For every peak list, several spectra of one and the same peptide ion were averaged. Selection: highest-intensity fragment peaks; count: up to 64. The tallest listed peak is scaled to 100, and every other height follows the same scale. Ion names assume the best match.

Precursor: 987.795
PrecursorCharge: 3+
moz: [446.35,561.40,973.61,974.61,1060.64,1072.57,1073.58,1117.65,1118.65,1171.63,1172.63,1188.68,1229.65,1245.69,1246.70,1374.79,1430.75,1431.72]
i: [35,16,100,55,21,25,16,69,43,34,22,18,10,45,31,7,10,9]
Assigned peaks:
  446.35 y4
  561.40 y5 +D
  973.61 y9
  1060.64 y10 +S
  1117.65 y11 +G
  1188.68 y12 +A
  1245.69 y13 +G
  1072.57 b9
  1171.63 b10 +V
  1430.75 b13 +GSD
  974.61 y9 isotope
  1073.58 b9 isotope
  1118.65 y11 isotope
  1172.63 b10 isotope
  1246.70 y13 isotope
  1431.72 b13 isotope
Possible sequences:
  MVALFDHEEVGSDSAQGAGSPAMLDALSR [90%]
PTMs: none; Formula: C124H197N35O45S2; Calculated mass: 2960.3644 Da; Bond coverage: 10 of 28; Residues whose order the peaks leave open: M1-E9, G11-D13, S14-Q16, P21-L24, A26-R29

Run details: Sample source (organism): Zea mays. Precursor fragmentation: HCD. MS2 resolution: low (0.5 m/z tolerance).